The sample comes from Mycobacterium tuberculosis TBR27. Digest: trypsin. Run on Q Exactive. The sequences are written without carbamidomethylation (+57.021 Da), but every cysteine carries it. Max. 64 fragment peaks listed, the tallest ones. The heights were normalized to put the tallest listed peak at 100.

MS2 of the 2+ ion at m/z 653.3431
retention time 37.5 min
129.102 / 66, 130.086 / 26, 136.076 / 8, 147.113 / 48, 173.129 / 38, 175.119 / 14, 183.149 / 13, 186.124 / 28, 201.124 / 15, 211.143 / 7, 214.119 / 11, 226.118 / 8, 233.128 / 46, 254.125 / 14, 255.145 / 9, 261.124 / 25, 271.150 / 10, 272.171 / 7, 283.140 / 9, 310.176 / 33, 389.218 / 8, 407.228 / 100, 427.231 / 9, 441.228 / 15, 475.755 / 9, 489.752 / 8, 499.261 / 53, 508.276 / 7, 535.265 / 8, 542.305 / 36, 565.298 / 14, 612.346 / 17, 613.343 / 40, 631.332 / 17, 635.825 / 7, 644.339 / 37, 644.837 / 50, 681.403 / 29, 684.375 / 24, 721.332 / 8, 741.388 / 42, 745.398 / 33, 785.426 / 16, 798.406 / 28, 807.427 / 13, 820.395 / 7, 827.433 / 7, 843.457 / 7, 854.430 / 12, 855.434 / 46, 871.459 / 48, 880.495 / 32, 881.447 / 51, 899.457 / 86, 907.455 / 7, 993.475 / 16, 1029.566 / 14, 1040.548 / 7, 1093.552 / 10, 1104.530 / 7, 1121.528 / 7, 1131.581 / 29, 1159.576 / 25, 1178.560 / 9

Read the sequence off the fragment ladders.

A neutral mass of 1304.672 Da follows from the precursor at m/z 653.3431 with charge 2+.

y series, read from the C-terminus, starting from water plus a proton (19.018):
y1 147.113: +128.095 = K
y2 310.176: +163.063 = Y
y3 407.228: +97.052 = P
y4 508.276: +101.048 = T
y5 565.298: +57.022 = G
y7 807.427: +242.129 = a gap that could be E + L/I, or K + N
The whole peptide (MH+) lies 498.25 above the last y ion, matching a stretch of undetermined residues

b fragments, read from the N-terminus, starting with one proton (1.007):
b2 271.150: +270.143 = a gap that could be N + R
b4 499.261: +228.111 = a gap that could be D + L/I, or E + V, or M + P
b5 612.346: +113.085 = L/I
b6 741.388: +129.042 = E
b7 798.406: +57.018 = G
b8 899.457: +101.051 = T
b10 1159.576: +260.119 = a gap that could be L/I + M(+15.99), or P + Y
From the final b ion to the full peptide (MH+, water subtracted): 128.09 = K

So far the sequence reads [270.143][228.111]LEGTPYK, with masses in place of the unread parts. L stands for leucine or isoleucine, which have the same mass.

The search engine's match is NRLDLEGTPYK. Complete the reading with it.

270.143 Da is NR, whose residues add up to 270.144.
228.111 Da is LD, whose residues add up to 228.111.
Calculated mass 1304.672 Da; observed 1304.672 Da.

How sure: confident, 99%
Fragment assignments:
mz,ion
129.102,y1-18
130.086,y1-17
136.076,immonium Y
147.113,y1
233.128,internal PY-28
254.125,b2-17
261.124,internal PY
271.150,b2
310.176,y2
389.218,y3-18
407.228,y3
441.228,b8-18^2
489.752,b9-18^2
499.261,b4
508.276,y4
565.298,y5
612.346,b5
644.339,parent-18^2
644.837,parent-18^2 M+1
741.388,b6
798.406,b7
807.427,y7
871.459,a8
881.447,b8-18
899.457,b8
1131.581,a10
1159.576,b10